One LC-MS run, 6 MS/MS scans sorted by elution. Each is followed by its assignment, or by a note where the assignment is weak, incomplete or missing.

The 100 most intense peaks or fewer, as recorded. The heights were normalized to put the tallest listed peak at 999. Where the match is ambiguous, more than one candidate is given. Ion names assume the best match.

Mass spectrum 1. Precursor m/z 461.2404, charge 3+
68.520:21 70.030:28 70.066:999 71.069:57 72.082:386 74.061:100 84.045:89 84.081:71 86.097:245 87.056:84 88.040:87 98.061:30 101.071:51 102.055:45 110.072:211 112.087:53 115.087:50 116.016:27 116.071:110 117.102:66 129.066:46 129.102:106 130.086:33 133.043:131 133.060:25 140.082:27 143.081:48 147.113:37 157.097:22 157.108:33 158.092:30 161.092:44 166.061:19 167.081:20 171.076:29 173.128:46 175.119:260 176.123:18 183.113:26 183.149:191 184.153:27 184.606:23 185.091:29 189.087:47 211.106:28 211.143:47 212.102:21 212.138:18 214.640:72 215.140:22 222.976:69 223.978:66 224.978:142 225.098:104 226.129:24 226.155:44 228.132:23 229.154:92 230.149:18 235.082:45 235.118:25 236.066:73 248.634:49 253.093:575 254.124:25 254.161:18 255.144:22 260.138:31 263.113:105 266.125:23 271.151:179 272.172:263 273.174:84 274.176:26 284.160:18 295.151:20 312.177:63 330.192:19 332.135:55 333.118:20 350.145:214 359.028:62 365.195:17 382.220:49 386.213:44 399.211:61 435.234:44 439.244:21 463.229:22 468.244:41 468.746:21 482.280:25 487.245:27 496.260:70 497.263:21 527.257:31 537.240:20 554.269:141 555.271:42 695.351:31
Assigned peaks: 147.113 = y1 +K, 74.061 = y1(2+), 386.213 = y6(2+), 225.098 = b2 +SH, 554.269 = b9(2+), 129.102 = y1-H2O, 130.086 = y1-NH3, 70.066 = immonium P, 72.082 = immonium V, 84.045 = immonium Q-NH3, 84.081 = immonium K-NH3, 86.097 = immonium L/I, 87.056 = immonium N, 101.071 = immonium Q, 110.072 = immonium H, 133.043 = immonium C(cam), 71.069 = immonium P+i
Matches:
- SHC(cam)ILNWPVQK - 0.25
Observed mass: 1380.699 Da

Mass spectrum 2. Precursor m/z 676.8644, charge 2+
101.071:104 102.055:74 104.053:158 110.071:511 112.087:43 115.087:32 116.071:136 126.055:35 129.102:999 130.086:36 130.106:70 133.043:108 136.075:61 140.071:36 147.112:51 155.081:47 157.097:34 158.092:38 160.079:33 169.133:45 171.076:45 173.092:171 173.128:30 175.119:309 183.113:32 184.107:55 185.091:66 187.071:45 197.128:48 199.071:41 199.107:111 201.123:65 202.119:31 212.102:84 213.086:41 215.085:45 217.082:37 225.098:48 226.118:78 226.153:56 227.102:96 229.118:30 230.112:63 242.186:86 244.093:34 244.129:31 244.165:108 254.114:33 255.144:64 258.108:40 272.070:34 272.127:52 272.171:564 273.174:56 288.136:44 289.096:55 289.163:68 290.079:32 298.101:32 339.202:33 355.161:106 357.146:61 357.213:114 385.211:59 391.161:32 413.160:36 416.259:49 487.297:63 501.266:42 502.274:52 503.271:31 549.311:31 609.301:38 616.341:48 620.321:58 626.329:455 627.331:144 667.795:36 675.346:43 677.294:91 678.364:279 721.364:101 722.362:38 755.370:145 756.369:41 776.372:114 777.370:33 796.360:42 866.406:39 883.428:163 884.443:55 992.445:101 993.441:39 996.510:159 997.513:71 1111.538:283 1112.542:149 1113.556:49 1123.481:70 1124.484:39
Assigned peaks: 175.119 = y1 +R, 272.171 = y2 +P, 626.329 = y5 +PQE, 755.370 = y6 +E, 883.428 = y7 +Q, 996.510 = y8 +L, 1111.538 = y9 +D, 620.321 = y10(2+) +K, 242.186 = b2 +LK, 357.213 = b3 +D, 158.092 = y1-NH3, 255.144 = y2-NH3, 609.301 = y5-NH3, 866.406 = y7-NH3, 339.202 = b3-H2O, 355.161 = QEP internal, 101.071 = immonium Q, 102.055 = immonium E, 112.087 = immonium R-NH3, 273.174 = y2+i, 627.331 = y5+i, 756.369 = y6+i, 997.513 = y8+i, 1112.542 = y9+i, 1113.556 = y9+2i
Matches:
- LKDLQEPQEPR - 0.99
Chemical formula: C58H97N17O20
Observed mass: 1351.714 Da
Residues the ladder does not order: P7-E9

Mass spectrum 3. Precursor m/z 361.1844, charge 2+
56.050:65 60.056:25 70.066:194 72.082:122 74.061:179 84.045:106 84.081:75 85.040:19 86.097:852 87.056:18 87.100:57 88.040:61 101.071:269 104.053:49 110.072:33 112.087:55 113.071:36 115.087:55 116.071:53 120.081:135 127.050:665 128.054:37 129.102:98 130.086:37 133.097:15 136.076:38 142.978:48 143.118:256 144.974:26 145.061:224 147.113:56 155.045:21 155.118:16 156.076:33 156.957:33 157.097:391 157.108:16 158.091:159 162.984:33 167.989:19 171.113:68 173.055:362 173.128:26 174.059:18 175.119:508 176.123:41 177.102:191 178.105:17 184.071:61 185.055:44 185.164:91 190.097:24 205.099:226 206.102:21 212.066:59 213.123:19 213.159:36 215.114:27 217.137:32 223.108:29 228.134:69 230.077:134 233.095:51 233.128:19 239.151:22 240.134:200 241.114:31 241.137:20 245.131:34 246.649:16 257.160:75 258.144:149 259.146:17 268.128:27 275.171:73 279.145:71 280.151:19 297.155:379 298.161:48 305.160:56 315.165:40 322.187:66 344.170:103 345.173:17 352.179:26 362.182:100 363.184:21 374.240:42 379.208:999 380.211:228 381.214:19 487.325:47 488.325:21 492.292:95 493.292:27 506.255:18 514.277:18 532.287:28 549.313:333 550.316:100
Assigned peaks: 175.119 = y1 +R, 322.187 = y2 +F, 379.208 = y3 +G, 492.292 = y4 +L, 246.649 = y4(2+), 549.313 = y5 +G, 173.055 = b2 +GD, 230.077 = b3 +G, 157.108 = y1-H2O, 158.091 = y1-NH3, 305.160 = y2-NH3, 532.287 = y5-NH3, 155.045 = b2-H2O, 212.066 = b3-H2O, 145.061 = a2, 352.179 = parent-H2O(2+), 143.118 = GL-CO internal, 171.113 = GL internal, 228.134 = GLG internal, 86.097 = immonium L/I, 88.040 = immonium D, 112.087 = immonium R-NH3, 120.081 = immonium F, 87.100 = immonium L/I+i, 174.059 = b2+i, 176.123 = y1+i, 380.211 = y3+i, 381.214 = y3+2i, 493.292 = y4+i, 550.316 = y5+i
Matches:
- GDGLGFR - 0.95
Chemical formula: C31H48N10O10
Observed mass: 720.354 Da
Residues the ladder does not order: G1-D2

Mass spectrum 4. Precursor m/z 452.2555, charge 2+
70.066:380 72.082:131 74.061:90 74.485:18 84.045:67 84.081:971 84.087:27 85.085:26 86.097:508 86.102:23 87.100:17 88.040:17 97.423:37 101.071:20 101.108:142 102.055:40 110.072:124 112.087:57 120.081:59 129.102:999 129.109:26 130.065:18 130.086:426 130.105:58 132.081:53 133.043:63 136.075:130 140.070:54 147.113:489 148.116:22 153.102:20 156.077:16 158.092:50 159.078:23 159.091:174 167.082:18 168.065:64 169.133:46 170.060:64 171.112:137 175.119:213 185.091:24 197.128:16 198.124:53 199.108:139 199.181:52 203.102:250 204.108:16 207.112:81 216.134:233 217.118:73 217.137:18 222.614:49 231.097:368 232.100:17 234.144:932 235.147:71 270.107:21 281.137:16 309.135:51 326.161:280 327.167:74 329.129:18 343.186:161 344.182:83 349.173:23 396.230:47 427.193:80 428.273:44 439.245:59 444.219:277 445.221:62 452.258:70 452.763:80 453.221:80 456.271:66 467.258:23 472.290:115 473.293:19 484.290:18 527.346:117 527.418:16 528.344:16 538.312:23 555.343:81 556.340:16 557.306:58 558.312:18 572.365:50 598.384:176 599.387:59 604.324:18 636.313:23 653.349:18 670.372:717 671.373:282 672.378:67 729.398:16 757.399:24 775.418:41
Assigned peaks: 147.113 = y1 +K, 234.144 = y2 +S, 349.173 = y3 +D, 343.186 = b2 +WR, 456.271 = b3 +L, 555.343 = b4 +V, 670.372 = b5 +D, 757.399 = b6 +S, 129.102 = y1-H2O, 130.086 = y1-NH3, 216.134 = y2-H2O, 217.118 = y2-NH3, 326.161 = b2-NH3, 439.245 = b3-NH3, 538.312 = b4-NH3, 653.349 = b5-NH3, 428.273 = a3, 527.346 = a4, 452.258 = parent(2+), 484.290 = RLVD internal, 72.082 = immonium V, 84.081 = immonium K-NH3, 86.097 = immonium L/I, 88.040 = immonium D, 101.108 = immonium K, 112.087 = immonium R-NH3, 159.091 = immonium W, 85.085 = immonium K-NH3+i, 87.100 = immonium L/I+i, 148.116 = y1+i, 217.137 = y2-H2O+i, 235.147 = y2+i, 327.167 = b2-NH3+i, 452.763 = parent(2+)+i, 528.344 = a4+i, 671.373 = b5+i, 672.378 = b5+2i
Matches:
- WRLVDSK - 0.95
Chemical formula: C41H66N12O11
Observed mass: 902.496 Da
Residues the ladder does not order: W1-R2

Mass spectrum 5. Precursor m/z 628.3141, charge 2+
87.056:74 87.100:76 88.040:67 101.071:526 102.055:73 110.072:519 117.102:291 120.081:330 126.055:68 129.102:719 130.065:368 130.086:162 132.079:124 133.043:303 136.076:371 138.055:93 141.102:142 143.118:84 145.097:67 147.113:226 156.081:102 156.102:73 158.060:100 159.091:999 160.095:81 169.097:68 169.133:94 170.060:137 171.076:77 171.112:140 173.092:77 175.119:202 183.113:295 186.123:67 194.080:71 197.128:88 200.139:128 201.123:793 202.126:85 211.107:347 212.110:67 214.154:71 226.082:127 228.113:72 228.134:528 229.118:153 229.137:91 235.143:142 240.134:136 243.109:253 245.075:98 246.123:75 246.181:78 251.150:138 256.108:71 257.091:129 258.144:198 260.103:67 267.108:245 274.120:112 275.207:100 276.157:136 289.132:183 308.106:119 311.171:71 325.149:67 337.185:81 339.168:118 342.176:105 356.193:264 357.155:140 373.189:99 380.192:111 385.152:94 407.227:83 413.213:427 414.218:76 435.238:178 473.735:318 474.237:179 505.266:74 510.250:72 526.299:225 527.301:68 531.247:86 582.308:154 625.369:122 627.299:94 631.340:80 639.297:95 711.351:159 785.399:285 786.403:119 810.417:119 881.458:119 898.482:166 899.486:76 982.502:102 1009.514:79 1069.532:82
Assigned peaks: 147.113 = y1 +K, 275.207 = y2 +K, 435.238 = y3 +C(cam), 582.308 = y4 +F, 711.351 = y5 +E, 810.417 = y6 +V, 881.458 = y7 +A, 982.502 = y8 +T, 1069.532 = y9 +S, 274.120 = b2 +WS, 129.102 = y1-H2O, 130.086 = y1-NH3, 256.108 = b2-H2O, 357.155 = b3-H2O, 246.123 = a2, 102.055 = immonium E, 120.081 = immonium F, 133.043 = immonium C(cam), 159.091 = immonium W, 160.095 = immonium W+i
Matches:
- WSTAVEFC(cam)KK - 0.99
Chemical formula: C57H86N14O16S
Observed mass: 1254.614 Da
Residues the ladder does not order: none

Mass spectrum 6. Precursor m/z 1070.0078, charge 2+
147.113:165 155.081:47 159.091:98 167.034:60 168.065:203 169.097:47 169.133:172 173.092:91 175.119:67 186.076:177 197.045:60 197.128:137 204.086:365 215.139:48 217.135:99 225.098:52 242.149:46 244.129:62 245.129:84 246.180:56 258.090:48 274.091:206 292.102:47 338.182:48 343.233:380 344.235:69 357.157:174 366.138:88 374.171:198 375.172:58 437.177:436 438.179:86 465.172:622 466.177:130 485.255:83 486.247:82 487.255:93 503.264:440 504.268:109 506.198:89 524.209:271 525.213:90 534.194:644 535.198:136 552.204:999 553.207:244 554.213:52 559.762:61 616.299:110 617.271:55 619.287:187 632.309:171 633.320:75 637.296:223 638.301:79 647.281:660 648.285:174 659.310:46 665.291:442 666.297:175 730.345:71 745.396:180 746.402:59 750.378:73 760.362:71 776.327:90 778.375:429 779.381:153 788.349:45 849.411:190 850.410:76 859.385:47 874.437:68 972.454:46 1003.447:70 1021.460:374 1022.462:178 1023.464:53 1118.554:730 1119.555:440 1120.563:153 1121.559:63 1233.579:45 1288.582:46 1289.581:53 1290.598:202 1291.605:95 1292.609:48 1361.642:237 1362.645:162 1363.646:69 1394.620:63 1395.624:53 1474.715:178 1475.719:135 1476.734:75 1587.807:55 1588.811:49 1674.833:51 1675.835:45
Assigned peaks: 147.113 = y1 +K, 246.180 = y2 +V, 343.233 = y3 +P, 503.264 = y4 +C(cam), 632.309 = y5 +E, 745.396 = y6 +L, 874.437 = y7 +E, 1118.554 = y9 +PF, 1233.579 = y10 +D, 1290.598 = y11 +G, 1361.642 = y12 +A, 1474.715 = y13 +L, 1587.807 = y14 +I, 1674.833 = y15 +S, 465.172 = b4, 552.204 = b5 +S, 665.291 = b6 +I, 778.375 = b7 +L, 849.411 = b8 +A, 1021.460 = b10 +GD, 559.762 = b11(2+) +P, 1394.620 = b13 +FE, 485.255 = y4-H2O, 637.296 = y11-NH3(2+), 534.194 = b5-H2O, 647.281 = b6-H2O, 760.362 = b7-H2O, 1003.447 = b10-H2O, 437.177 = a4, 524.209 = a5, 750.378 = a7, 169.133 = PV-CO internal, 197.128 = PV internal, 217.135 = PF-CO internal, 225.098 = HS internal, 242.149 = LAG internal, 245.129 = PF internal, 258.090 = C(cam)P internal, 338.182 = HSI internal, 357.157 = C(cam)PV internal, 374.171 = PFE internal, 487.255 = PFEL internal, 616.299 = PFELE internal, 776.327 = PFELEC(cam) internal, 344.235 = y3+i, 375.172 = PFE internal+i, 438.179 = a4+i, 466.177 = b4+i, 504.268 = y4+i, 525.213 = a5+i, 535.198 = b5-H2O+i, 553.207 = b5+i, 554.213 = b5+2i, 648.285 = b6-H2O+i, 666.297 = b6+i, 746.402 = y6+i, 779.381 = b7+i, 850.410 = b8+i, 1022.462 = b10+i, 1023.464 = b10+2i, 1119.555 = y9+i, 1120.563 = y9+2i, 1121.559 = y9+3i, 1291.605 = y11+i, 1292.609 = y11+2i, 1362.645 = y12+i, 1363.646 = y12+2i, 1395.624 = b13+i, 1475.719 = y13+i, 1476.734 = y13+2i, 1588.811 = y14+i, 1675.835 = y15+i
Matches:
- (pyro)-QSEHSILAGDPFELEC(cam)PVK - 0.99
Chemical formula: C94H143N23O32S
Observed mass: 2138.001 Da
Residues the ladder does not order: Q1-H4

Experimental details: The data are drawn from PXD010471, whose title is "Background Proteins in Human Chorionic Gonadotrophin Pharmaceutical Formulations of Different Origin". Source organism: Homo sapiens. Enzymatic digestion was performed using trypsin. The peptide ions were fragmented by HCD; the mass spectrometer was Q Exactive.